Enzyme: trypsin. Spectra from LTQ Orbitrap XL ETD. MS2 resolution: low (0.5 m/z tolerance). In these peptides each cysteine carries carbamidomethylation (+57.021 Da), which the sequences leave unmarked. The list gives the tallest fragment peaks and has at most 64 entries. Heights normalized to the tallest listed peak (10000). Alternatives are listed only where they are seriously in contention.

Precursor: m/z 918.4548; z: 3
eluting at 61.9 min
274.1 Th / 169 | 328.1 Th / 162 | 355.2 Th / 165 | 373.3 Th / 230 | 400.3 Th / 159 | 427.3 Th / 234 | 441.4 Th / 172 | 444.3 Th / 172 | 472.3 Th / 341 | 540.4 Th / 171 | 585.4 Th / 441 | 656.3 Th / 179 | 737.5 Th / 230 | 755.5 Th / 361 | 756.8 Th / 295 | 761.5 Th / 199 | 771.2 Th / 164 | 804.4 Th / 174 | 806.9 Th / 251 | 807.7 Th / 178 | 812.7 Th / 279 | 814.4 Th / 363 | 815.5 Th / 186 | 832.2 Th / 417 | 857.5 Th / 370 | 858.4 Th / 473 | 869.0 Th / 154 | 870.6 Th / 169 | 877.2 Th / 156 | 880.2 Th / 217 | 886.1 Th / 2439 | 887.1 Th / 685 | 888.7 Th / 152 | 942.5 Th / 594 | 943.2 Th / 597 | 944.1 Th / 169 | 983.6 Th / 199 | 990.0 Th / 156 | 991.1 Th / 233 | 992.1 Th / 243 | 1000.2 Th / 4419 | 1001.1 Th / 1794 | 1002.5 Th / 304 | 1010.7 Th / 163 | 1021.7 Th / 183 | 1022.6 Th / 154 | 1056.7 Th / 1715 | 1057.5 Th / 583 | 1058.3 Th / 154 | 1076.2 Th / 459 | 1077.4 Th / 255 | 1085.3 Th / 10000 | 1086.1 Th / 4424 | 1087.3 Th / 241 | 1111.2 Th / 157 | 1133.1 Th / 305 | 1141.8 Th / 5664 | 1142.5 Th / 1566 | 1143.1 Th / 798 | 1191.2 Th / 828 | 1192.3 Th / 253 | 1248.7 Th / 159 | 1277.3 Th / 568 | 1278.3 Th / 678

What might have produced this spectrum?
VTGDVIGIDLGTTYSCVAVMEGDKPR
Est. probability: 0.99

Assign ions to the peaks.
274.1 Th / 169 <?> | 328.1 Th / 162 <?> | 355.2 Th / 165 <?> | 373.3 Th / 230 <b4+> | 400.3 Th / 159 <?> | 427.3 Th / 234 <?> | 441.4 Th / 172 <?> | 444.3 Th / 172 <?> | 472.3 Th / 341 <b5+> | 540.4 Th / 171 <?> | 585.4 Th / 441 <b6+> | 656.3 Th / 179 <?> | 737.5 Th / 230 <b8-H2O+> | 755.5 Th / 361 <b8+> | 756.8 Th / 295 <?> | 761.5 Th / 199 <?> | 771.2 Th / 164 <?> | 804.4 Th / 174 <?> | 806.9 Th / 251 <y14++> | 807.7 Th / 178 <?> | 812.7 Th / 279 <?> | 814.4 Th / 363 <y7-H2O+> | 815.5 Th / 186 <y7-H2O+ M+1> | 832.2 Th / 417 <?> | 857.5 Th / 370 <y15++> | 858.4 Th / 473 <?> | 869.0 Th / 154 <?> | 870.6 Th / 169 <?> | 877.2 Th / 156 <?> | 880.2 Th / 217 <?> | 886.1 Th / 2439 <y16++> | 887.1 Th / 685 <?> | 888.7 Th / 152 <?> | 942.5 Th / 594 <y17++> | 943.2 Th / 597 <?> | 944.1 Th / 169 <?> | 983.6 Th / 199 <?> | 990.0 Th / 156 <?> | 991.1 Th / 233 <y18-H2O++> | 992.1 Th / 243 <?> | 1000.2 Th / 4419 <y18++> | 1001.1 Th / 1794 <?> | 1002.5 Th / 304 <y9+> | 1010.7 Th / 163 <?> | 1021.7 Th / 183 <?> | 1022.6 Th / 154 <?> | 1056.7 Th / 1715 <y19++> | 1057.5 Th / 583 <?> | 1058.3 Th / 154 <?> | 1076.2 Th / 459 <y20-H2O++> | 1077.4 Th / 255 <?> | 1085.3 Th / 10000 <y20++> | 1086.1 Th / 4424 <?> | 1087.3 Th / 241 <?> | 1111.2 Th / 157 <?> | 1133.1 Th / 305 <?> | 1141.8 Th / 5664 <y21++> | 1142.5 Th / 1566 <?> | 1143.1 Th / 798 <?> | 1191.2 Th / 828 <y22++> | 1192.3 Th / 253 <?> | 1248.7 Th / 159 <?> | 1277.3 Th / 568 <y24++> | 1278.3 Th / 678 <?>